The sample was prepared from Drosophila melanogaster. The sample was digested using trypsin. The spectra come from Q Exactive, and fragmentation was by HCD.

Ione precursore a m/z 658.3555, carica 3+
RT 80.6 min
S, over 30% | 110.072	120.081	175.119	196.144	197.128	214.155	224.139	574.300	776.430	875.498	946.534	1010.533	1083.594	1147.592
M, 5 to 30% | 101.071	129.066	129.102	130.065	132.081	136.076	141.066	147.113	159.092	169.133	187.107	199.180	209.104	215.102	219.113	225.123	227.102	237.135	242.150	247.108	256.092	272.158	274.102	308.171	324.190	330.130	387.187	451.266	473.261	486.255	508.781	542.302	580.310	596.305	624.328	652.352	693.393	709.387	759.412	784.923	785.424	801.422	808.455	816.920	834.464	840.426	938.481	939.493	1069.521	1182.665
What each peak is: 101.071 -> a1, 110.072 -> imm. H, 136.076 -> imm. Y, 175.119 -> y1, 187.107 -> internal VD-CO, 209.104 -> internal HA, 214.155 -> a2, 215.102 -> internal VD, 224.139 -> b2-H2O, 225.123 -> b2-NH3, 237.135 -> internal VH, 242.150 -> b2, 247.108 -> internal VM[+15.9949], 256.092 -> internal DSA-H2O, 272.158 -> internal SAL, 274.102 -> internal DSA, 308.171 -> internal VHA, 324.190 -> b3-NH3, 387.187 -> internal DSAL, 451.266 -> y3, 473.261 -> b9-H2O++, 508.781 -> b10-H2O++, 542.302 -> y9-CH4SO++, 574.300 -> y9++, 580.310 -> y4, 596.305 -> b6-H2O, 652.352 -> precursor-H2O+++, 693.393 -> y5, 709.387 -> b7-H2O, 759.412 -> y13++, 776.430 -> y6-CH4SO, 784.923 -> y14-CH4SO++, 785.424 -> y14-CH4SO++ iso1, 808.455 -> b8-H2O, 816.920 -> y14++, 840.426 -> y6, 875.498 -> y7-CH4SO, 939.493 -> y7, 946.534 -> y8-CH4SO, 1010.533 -> y8, 1083.594 -> y9-CH4SO, 1147.592 -> y9, 1182.665 -> y10-CH4SO
Plausible peptides:
1. QLVDSALVHAVM[+15.9949]LEYLR: very strong
Mods: oxidation on M12
Calculated monoisotopic mass: 1972.0452 Da
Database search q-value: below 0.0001
Protein match: Protein penguin (peng, O61345)
Protein positions: 321-337
Stretches of unproven order: Q1-L2, S5-V8, Y15-L16